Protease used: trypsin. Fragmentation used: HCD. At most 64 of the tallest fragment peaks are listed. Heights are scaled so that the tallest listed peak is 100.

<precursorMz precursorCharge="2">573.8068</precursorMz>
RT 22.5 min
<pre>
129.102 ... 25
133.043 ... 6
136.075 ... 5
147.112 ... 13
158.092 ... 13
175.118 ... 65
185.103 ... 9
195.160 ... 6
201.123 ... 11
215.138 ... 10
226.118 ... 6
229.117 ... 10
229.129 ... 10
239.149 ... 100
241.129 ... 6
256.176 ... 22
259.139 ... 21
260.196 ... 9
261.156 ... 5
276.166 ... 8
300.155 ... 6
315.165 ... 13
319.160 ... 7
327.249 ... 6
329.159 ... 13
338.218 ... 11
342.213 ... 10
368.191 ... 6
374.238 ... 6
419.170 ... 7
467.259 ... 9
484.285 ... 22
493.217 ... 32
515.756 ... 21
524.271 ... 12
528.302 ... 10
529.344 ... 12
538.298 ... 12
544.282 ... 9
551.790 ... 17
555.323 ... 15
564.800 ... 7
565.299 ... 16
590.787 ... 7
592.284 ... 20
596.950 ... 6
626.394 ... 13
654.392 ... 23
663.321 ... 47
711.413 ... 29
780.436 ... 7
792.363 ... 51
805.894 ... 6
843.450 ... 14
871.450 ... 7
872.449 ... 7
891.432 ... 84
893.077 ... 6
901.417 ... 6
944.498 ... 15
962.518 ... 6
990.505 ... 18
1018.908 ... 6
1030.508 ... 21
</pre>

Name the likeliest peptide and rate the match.
1. VRVEAVGC[Carbamidomethyl]TR - 99%

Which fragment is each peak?
133.043 C(cam) immonium, 158.092 y(1)-NH3, 175.118 y(1), 201.123 VE-CO internal, 229.117 VE internal, 239.149 b(2)-NH3, 256.176 b(2), 259.139 y(2)-NH3, 276.166 y(2), 300.155 VEA internal, 327.249 a(3), 338.218 b(3)-NH3, 419.170 y(3)-NH3, 467.259 b(4)-NH3, 484.285 b(4), 493.217 y(4), 515.756 y(9)-NH3 2+, 524.271 y(9) 2+, 538.298 b(5)-NH3, 555.323 b(5), 564.800 p-H2O 2+, 592.284 y(5), 626.394 a(6), 654.392 b(6), 663.321 y(6), 711.413 b(7), 792.363 y(7), 843.450 a(8), 871.450 b(8), 891.432 y(8), 1030.508 y(9)-NH3

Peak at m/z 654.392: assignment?
mz=654.392; ion=b(6); description=the first 6 residues (VRVEAV), charge 1+

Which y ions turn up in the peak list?
y1, y2, y4, y5, y6, y7, y8 and y9.

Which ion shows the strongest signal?
Ion b(2)-NH3 is the peak at m/z 239.149: the first 2 residues (VR), charge 1+ after loss of ammonia.

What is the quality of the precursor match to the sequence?
Expected m/z 573.8060; deviation +1.3 ppm.